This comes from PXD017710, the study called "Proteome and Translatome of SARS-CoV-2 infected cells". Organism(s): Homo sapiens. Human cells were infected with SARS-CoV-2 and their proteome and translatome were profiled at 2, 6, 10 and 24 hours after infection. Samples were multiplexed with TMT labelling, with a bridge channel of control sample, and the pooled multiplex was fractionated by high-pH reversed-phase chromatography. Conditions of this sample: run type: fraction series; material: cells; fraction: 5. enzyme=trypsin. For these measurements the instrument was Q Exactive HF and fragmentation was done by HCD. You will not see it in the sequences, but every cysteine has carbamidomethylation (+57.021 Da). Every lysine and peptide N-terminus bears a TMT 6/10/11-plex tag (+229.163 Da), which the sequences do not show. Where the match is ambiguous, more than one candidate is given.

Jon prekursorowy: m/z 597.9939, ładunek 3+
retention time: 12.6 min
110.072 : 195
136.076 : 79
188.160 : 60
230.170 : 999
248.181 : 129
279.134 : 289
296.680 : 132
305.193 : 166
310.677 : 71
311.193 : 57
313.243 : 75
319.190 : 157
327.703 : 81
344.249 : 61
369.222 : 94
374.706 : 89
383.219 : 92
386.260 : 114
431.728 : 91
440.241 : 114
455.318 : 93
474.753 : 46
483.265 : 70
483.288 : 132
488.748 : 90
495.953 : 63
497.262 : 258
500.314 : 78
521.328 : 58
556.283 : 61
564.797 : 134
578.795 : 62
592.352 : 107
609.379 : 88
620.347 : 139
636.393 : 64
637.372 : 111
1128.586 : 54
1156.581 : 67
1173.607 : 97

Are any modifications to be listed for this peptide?
None to report.

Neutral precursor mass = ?
The m/z less the proton mass (1.00728), all multiplied by 3, is 1790.960 Da.

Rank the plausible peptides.
* RGGHQNNYKPY: confident

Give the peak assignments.
tag ion 230.170 | y2 279.134 | b7^2 497.262 | immonium H 110.072 | b4^2 319.190 | b4-17 620.347 | b3-17 483.288 | b6^2 440.241 | b4 637.372 | KP internal 455.318 | b5^2 383.219 | b6-17^2 431.728 | b7-17^2 488.748 | b5-17^2 374.706 | a4 609.379 | immonium Y 136.076 | b3 500.314 | b4-17^2 310.677 | b8 1156.581 | y3 636.393 | b8^2 578.795 | YK internal 521.328 | a8 1128.586